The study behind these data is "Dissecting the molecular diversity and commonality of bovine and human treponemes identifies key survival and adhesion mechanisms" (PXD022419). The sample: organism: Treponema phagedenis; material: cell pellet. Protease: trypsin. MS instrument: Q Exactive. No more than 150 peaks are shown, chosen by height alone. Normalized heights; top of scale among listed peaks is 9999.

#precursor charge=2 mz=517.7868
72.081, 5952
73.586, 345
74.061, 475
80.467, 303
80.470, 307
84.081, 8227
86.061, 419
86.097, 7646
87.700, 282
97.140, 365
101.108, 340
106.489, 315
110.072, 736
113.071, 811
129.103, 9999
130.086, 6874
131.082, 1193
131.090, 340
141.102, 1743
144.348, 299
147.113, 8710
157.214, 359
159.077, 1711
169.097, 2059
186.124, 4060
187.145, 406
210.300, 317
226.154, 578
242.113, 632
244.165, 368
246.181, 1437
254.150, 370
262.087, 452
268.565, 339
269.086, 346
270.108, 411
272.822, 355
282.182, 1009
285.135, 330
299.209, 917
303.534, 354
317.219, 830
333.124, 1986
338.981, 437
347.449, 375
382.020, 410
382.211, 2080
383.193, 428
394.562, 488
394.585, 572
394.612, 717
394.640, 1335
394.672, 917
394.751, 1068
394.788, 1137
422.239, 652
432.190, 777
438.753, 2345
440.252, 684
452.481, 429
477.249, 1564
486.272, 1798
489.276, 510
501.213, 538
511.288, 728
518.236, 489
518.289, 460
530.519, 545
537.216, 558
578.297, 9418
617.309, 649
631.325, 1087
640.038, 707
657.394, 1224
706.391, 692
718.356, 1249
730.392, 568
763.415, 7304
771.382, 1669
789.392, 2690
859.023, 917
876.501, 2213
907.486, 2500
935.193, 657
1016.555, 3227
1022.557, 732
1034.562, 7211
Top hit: GTLK[Carbamidomethyl]TC[Carbamidomethyl]AVK
Estimated confidence: good
Mods: carbamidomethylation on K4 and carbamidomethylation on C6 | Formula: C43H79N13O14S | Explained intensity: 69% | Bonds covered: 8 of 8 | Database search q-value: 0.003 | Precursor neutral mass: 1033.559 Da
Peaks accounted for:
  147.113 y1
  246.181 y2
  317.219 y3
  477.249 y4
  578.297 y5
  763.415 y6
  382.211 y6^2
  876.501 y7
  438.753 y7^2
  489.276 y8^2
  159.077 b2
  718.356 b6
  789.392 b7
  129.103 y1-H2O
  130.086 y1-NH3
  299.209 y3-H2O
  254.150 b3-H2O
  440.252 b4-NH3
  771.382 b7-H2O
  131.082 a2
  244.165 a3
  1034.562 prec
  262.087 int(TC[Carbamidomethyl])
  333.124 int(TC[Carbamidomethyl]A)
  432.190 int(TC[Carbamidomethyl]AV)
  518.236 int(K[Carbamidomethyl]TC[Carbamidomethyl]A)
  72.081 imm(V)
  74.061 imm(T)
  84.081 imm(K-NH3)
  86.097 imm(L/I)
  101.108 imm(K)
  131.090 y1-NH3 M+1